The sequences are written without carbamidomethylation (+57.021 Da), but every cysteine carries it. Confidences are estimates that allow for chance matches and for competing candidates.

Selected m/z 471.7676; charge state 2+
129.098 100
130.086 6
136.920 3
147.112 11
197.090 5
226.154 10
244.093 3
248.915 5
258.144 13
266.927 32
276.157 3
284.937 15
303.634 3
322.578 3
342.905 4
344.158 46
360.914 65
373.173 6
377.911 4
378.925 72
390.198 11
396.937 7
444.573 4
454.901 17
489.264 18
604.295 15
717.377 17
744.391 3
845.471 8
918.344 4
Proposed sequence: PKIDVNEK
Probability: 99%
Modifications: none | Calculated monoisotopic mass: 941.5182 Da | Mass error: +2.6 ppm | Explained intensity: 23% | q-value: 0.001 | Neutral mass: 941.521 Da | Peptide ends: one end was not made by the enzyme | Order not fixed by the main ion series: none
Peak annotations:
129.098 100 ?
130.086 6 y1-NH3
136.920 3 ?
147.112 11 y1
197.090 5 ?
226.154 10 b2
244.093 3 ?
248.915 5 ?
258.144 13 y2-H2O
266.927 32 ?
276.157 3 y2
284.937 15 ?
303.634 3 ?
322.578 3 ?
342.905 4 ?
344.158 46 ?
360.914 65 ?
373.173 6 y3-NH3
377.911 4 ?
378.925 72 ?
390.198 11 y3
396.937 7 ?
444.573 4 ?
454.901 17 ?
489.264 18 y4
604.295 15 y5
717.377 17 y6
744.391 3 ?
845.471 8 y7
918.344 4 ?

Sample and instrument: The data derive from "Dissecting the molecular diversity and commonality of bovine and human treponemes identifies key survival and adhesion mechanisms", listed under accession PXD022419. Experimental condition: material: cell pellet. Cleavage enzyme: trypsin. The measurements were made on Q Exactive.